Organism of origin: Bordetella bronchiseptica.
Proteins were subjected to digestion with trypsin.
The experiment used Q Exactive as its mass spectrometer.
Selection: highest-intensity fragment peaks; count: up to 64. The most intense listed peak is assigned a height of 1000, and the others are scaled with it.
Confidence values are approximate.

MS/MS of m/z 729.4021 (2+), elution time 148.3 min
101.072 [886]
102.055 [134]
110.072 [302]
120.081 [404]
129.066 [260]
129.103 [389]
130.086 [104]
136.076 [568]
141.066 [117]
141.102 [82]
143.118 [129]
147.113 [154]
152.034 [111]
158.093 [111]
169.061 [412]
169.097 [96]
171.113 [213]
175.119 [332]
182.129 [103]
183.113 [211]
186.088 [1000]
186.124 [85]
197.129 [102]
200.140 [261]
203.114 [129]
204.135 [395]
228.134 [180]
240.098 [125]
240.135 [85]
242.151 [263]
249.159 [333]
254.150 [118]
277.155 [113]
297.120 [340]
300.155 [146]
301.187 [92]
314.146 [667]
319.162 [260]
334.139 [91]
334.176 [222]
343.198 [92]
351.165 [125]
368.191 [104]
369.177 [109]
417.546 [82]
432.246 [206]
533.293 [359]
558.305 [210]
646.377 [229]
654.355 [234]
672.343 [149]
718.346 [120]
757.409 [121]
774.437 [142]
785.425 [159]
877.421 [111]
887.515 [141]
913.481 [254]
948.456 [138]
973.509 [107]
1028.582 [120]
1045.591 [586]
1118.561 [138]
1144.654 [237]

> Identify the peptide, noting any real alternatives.
  GQQVGTLQLTLDGK, 99%

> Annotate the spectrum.
b2 at 186.088, imm. Q at 101.072, b3 at 314.146, y10 at 1045.591, b2-NH3 at 169.061, y2 at 204.135, y1-H2O at 129.103, y5 at 533.293, b3-NH3 at 297.120, y3 at 319.162, y11 at 1144.654, y6 at 646.377, y4 at 432.246, y1 at 147.113, y7 at 774.437, y8 at 887.515, y7-NH3 at 757.409, a2 at 158.093, y1-NH3 at 130.086, internal-TLQ at 343.198, y2-H2O at 186.124